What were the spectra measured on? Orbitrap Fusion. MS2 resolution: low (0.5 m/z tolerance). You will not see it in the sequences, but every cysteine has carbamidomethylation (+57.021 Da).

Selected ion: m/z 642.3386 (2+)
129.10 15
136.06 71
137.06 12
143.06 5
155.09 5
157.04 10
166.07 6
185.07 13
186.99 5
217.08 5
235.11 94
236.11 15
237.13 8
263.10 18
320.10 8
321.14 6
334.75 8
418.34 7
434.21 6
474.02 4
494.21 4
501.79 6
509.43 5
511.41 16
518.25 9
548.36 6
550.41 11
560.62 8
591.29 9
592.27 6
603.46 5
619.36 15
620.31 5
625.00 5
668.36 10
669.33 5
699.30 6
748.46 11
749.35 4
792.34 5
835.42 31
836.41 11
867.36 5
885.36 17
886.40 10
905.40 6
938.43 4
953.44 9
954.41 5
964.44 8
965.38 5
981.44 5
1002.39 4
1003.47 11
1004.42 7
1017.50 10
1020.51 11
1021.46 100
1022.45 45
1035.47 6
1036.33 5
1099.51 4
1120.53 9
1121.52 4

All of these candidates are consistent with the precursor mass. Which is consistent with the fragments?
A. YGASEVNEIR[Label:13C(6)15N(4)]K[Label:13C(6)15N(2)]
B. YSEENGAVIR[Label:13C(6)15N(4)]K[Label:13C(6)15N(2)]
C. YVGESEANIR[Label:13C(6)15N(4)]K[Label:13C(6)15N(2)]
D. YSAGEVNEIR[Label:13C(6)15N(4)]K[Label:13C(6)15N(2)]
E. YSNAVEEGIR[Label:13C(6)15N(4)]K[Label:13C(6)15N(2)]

Answer: C (YVGESEANIR[Label:13C(6)15N(4)]K[Label:13C(6)15N(2)]).

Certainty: very strong
Peak assignments: 155.09 y1, 235.11 a2, 263.10 b2, 320.10 b3, 418.34 y7++, 434.21 y3, 511.41 y9++, 518.25 b5-H2O, 548.36 y4, 619.36 y5, 620.31 y5 iso1, 748.46 y6, 749.35 y6 iso1, 835.42 y7, 836.41 y7 iso1, 964.44 y8, 965.38 y8 iso1, 1003.47 y9-H2O, 1021.46 y9, 1022.45 y9 iso1, 1120.53 y10, 1121.52 y10 iso1